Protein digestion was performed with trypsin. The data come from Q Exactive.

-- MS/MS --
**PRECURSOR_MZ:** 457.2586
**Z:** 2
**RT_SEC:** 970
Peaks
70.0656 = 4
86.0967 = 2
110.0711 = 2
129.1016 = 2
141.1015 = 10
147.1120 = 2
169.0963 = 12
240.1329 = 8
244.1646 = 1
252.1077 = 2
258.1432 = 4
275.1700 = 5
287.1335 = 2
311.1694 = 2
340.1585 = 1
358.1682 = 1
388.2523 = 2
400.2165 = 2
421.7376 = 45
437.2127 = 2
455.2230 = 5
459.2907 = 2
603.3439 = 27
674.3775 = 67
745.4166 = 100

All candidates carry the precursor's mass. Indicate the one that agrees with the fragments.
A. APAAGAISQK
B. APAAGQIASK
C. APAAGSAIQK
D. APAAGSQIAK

C = APAAGSAIQK. Counting the matched b and y ions gives 9 for A, 8 for B, 12 for C and 10 for D.

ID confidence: 99%
Assignments: {"y8": 745.4166, "y7": 674.3775, "y9++": 421.7376, "y6": 603.3439, "b2": 169.0963, "a2": 141.1015, "b3": 240.1329, "b6": 455.2230, "y2": 275.1700, "imm(P)": 70.0656, "y2-NH3": 258.1432, "b6-H2O": 437.2127, "y4": 459.2907, "internal-AAGS": 287.1335, "internal-SAIQ": 400.2165, "y3": 388.2523, "imm(L/I)": 86.0967, "y1": 147.1120, "b4": 311.1694, "y1-H2O": 129.1016}